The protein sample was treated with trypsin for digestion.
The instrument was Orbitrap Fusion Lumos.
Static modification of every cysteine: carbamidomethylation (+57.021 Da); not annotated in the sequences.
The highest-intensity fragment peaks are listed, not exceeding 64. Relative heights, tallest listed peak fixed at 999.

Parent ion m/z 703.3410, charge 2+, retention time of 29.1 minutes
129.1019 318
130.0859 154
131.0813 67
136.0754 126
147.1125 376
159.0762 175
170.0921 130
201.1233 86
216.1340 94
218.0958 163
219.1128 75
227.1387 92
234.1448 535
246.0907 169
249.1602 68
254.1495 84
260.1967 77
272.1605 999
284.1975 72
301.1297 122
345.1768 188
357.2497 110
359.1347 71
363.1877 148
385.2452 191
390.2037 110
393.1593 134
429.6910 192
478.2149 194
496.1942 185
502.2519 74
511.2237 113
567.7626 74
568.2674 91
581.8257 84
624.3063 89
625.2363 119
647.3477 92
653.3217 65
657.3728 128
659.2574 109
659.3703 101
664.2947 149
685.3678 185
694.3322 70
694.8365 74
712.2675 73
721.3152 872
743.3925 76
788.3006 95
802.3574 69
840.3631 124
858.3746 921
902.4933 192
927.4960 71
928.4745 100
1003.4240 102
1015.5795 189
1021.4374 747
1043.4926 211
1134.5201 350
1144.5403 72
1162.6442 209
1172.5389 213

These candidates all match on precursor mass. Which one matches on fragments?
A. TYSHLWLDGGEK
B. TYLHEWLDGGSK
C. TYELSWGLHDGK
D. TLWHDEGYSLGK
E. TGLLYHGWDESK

Answer: E (TGLLYHGWDESK).

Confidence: 99%
Peaks accounted for:
y1-H2O	129.1019
y1-NH3	130.0859
a2	131.0813
Y immonium	136.0754
y1	147.1125
b2	159.0762
y2-H2O	216.1340
y2	234.1448
b3-H2O	254.1495
b3	272.1605
internal GLL	284.1975
internal YH	301.1297
y3-H2O	345.1768
a4	357.2497
internal GWD	359.1347
y3	363.1877
b4	385.2452
y7(2+)	429.6910
y4	478.2149
internal HGWD	496.1942
y8(2+)	511.2237
y9(2+)	567.7626
y9(2+) 13C	568.2674
y10(2+)	624.3063
a6	657.3728
y5	664.2947
b6	685.3678
precursor-H2O(2+)	694.3322
precursor-H2O(2+) 13C	694.8365
y6	721.3152
y7-H2O	840.3631
y7	858.3746
b8	928.4745
y8-H2O	1003.4240
y8	1021.4374
b9	1043.4926
y9	1134.5201
a10	1144.5403
b10	1172.5389